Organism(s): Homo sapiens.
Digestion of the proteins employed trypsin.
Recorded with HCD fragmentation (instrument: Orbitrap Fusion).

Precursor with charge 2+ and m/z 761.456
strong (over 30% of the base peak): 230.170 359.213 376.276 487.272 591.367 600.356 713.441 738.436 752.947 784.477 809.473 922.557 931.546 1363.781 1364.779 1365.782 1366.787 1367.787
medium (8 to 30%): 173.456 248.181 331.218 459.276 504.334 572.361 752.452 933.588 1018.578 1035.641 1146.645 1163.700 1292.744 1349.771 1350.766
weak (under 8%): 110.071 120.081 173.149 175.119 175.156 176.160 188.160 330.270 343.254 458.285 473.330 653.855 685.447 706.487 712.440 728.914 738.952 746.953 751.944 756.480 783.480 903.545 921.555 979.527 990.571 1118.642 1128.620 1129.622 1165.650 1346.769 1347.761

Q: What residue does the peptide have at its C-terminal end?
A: Lysine [K].

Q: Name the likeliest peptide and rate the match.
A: [TMT6plex]-EQILAFSQK[TMT6plex]
Probability correct: 0.99
Alternative assignments: nothing close

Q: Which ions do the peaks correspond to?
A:
ion	m/z
Imm-F	120.08
whole tag	230.17
a1+	331.22
b1+	359.21
y1+	376.28
a2+	459.28
b2+	487.27
y2+	504.33
a3+	572.36
y3+	591.37
b3+	600.36
a4+	685.45
b4+	713.44
y4+	738.44
p-H2O++	752.45
p-NH3++	752.95
a5+	756.48
b5+	784.48
y5+	809.47
a6+	903.55
y6+	922.56
b6+	931.55
b7+	1018.58
y7+	1035.64
a8+	1118.64
b8-H2O+	1128.62
b8-H2O+ isotope	1129.62
b8+	1146.65
y8+	1163.70

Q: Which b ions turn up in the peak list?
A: b1, b2, b3, b4, b5, b6, b7 and b8.